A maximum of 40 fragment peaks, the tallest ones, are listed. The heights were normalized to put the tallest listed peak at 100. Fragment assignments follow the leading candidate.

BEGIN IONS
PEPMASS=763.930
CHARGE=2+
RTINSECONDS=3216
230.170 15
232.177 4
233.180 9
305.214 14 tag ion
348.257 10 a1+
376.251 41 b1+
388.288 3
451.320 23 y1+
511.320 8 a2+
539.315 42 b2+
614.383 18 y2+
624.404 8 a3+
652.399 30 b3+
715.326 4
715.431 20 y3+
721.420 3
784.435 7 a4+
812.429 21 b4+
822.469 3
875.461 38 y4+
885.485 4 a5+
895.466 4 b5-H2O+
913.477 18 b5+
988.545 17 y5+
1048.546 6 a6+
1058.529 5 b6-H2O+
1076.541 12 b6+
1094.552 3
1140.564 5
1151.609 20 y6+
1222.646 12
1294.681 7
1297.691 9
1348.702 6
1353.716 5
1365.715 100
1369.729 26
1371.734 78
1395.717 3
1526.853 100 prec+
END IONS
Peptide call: [TMTpro]-AYIC[Carbamidomethyl]TYK[TMTpro]
Chance of being right: 99%
PTMs: a TMTpro tag on the N-terminus, carbamidomethylation on C4 and a TMTpro tag on K7
Chemical formula: C58[13C]14H113N11[15N]4O18S
Bonds covered: 6 of 6
Taxon: Rattus norvegicus
Precursor neutral mass: 1525.845 Da

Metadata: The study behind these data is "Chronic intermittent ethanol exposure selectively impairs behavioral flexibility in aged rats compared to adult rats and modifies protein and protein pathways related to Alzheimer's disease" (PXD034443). Sample from Rattus norvegicus. Sample conditions: material: hippocampus; time: young adult (8 weeks old at start); tmt mix: ethanol gavage and water gavage rats; fraction: 14. Proteolytic enzyme: trypsin. Spectrometer: Q Exactive HF.